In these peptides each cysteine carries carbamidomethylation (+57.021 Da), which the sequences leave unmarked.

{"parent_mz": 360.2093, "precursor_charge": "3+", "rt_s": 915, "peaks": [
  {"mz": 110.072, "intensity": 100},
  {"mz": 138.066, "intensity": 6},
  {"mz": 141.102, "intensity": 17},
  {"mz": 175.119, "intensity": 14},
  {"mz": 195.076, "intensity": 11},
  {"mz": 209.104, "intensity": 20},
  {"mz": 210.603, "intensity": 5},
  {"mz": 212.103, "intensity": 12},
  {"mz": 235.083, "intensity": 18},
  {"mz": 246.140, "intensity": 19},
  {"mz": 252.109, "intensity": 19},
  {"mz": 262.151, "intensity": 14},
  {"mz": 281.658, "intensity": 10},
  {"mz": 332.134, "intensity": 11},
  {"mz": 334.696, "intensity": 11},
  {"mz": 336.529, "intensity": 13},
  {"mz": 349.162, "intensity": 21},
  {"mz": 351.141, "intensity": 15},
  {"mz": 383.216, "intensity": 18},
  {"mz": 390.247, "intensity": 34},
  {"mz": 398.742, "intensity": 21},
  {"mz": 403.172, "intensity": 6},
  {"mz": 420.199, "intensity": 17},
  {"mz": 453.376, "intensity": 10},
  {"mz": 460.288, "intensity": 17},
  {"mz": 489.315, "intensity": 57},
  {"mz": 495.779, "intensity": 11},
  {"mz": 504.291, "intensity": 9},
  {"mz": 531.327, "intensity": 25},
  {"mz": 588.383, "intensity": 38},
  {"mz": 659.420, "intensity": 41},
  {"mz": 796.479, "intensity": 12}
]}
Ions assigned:
110.072 → immonium H
141.102 → a2
209.104 → int(HA)
210.603 → b4^2
212.103 → int(PN)
252.109 → int(NH)
336.529 → y9^3
349.162 → int(PNH)
390.247 → y3
398.742 → y7^2
403.172 → b4-NH3
420.199 → b4
489.315 → y4
495.779 → y9-NH3^2
504.291 → y9^2
588.383 → y5
659.420 → y6
796.479 → y7
Best match: APNHAVVSRK
Conf.: high
Other contenders: none close
Modifications: none
Formula: C46H79N17O13
Intensity explained: 70%
Bonds covered: 6 of 9
Residues whose order the peaks leave open: P2-N3, S8-K10

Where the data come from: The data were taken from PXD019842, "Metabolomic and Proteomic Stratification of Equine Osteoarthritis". Sample source (organism): Equus caballus. Conditions of this sample: material: synovial fluid; extract: native (no depletion). Digestion protease: trypsin. Analysis was carried out on Q Exactive.